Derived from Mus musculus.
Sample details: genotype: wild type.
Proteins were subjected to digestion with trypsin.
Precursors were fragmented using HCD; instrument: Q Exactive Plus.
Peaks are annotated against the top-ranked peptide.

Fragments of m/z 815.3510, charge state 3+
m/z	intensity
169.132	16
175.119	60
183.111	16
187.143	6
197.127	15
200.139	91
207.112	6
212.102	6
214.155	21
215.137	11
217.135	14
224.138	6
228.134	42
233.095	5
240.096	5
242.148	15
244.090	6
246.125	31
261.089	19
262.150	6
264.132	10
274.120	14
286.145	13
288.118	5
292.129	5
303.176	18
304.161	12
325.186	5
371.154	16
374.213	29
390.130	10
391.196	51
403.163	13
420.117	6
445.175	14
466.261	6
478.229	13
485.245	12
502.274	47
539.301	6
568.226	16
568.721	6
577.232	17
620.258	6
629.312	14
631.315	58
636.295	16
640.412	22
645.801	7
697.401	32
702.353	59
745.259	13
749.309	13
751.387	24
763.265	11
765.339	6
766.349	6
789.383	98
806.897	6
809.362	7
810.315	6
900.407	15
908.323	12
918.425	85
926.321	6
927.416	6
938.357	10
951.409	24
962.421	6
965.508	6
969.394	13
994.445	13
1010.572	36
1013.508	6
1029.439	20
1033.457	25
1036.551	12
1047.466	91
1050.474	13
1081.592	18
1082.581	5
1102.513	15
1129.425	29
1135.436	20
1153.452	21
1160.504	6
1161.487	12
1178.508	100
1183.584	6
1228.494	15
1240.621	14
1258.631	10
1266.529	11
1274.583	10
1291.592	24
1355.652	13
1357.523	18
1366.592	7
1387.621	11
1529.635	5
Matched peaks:
  175.12 y1 +R
  303.18 y2 +Q
  374.21 y3 +A
  502.27 y4 +Q
  631.32 y5 +E
  702.35 y6 +A
  789.38 y7 +S
  918.43 y8 +E
  1047.47 y9 +E
  1178.51 y10 +M
  1291.59 y11 +L
  228.13 b2 +NL
  391.20 b3 +Y
  478.23 b4 +S
  810.32 b7 +C[Carbamidomethyl]GD
  938.36 b8 +Q
  1153.45 b10 +NT
  1266.53 b11 +L
  485.25 y4-NH3
  900.41 y8-H2O
  1160.50 y10-H2O
  1161.49 y10-NH3
  1135.44 b10-H2O
  200.14 a2
  187.14 internal TL-CO
  197.13 internal TL-H2O
  215.14 internal TL
  233.10 internal ME-CO
  244.09 internal DQ
  261.09 internal ME
  288.12 internal ESA
  390.13 internal MEE
  420.12 internal SC[Carbamidomethyl]GD
Possible identities:
1. NLYSC[Carbamidomethyl]GDQNTLMEESAEQAQR	99%
Formula: C97H154N30O40S2
Calculated monoisotopic mass: 2443.0380 Da
Precursor error: -2.8 ppm
Bond coverage: 16 of 20
Protein's organism: Mus musculus
Observed mass: 2443.031 Da